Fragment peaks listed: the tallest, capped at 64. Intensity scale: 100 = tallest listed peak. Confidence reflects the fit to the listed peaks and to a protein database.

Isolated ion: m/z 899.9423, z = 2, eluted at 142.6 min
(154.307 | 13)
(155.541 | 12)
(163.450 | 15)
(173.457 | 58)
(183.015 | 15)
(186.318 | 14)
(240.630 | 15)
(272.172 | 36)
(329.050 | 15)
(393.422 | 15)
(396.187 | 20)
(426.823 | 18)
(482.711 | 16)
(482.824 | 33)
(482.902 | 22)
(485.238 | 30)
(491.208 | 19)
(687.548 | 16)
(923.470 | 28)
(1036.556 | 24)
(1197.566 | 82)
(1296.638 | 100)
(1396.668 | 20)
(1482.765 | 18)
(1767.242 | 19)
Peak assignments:
mz,ion
272.172,y2 +PR
923.470,y7
1036.556,y8 +L
1197.566,y9 +C(cm)
1296.638,y10 +V
485.238,b6-H2O
What it could be:
1. SGTASVVC(cm)LLNNFYPR, 90%
Elemental formula: C79H123N21O25S | Calculated monoisotopic mass: 1797.8720 Da | Precursor error: -1.1 ppm | Bonds covered: 5 of 15 | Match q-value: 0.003 | Observed mass: 1797.870 Da

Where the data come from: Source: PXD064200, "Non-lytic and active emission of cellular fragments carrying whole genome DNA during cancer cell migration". Sample: Mus musculus. Enzyme: trypsin. For these measurements the instrument was Orbitrap Fusion.